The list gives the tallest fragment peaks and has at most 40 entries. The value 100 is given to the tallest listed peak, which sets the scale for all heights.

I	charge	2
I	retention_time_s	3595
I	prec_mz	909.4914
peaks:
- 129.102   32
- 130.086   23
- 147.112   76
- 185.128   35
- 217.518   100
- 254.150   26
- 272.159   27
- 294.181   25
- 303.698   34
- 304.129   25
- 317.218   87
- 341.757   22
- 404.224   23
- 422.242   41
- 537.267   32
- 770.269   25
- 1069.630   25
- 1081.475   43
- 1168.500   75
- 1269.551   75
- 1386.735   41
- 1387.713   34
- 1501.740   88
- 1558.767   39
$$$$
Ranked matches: no confident match

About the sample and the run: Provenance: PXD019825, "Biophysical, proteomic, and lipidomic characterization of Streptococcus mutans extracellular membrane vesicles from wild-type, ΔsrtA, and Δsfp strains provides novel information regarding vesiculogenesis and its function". Sample species: Streptococcus mutans serotype C. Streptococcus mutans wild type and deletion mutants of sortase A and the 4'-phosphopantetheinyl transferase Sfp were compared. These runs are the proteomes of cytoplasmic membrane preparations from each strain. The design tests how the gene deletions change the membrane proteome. Recorded for this sample: material: cytoplasmic membrane; medium: Terleckyj defined medium; genotype: srtA deletion. Cleaved with trypsin. Instrument used: Q Exactive HF.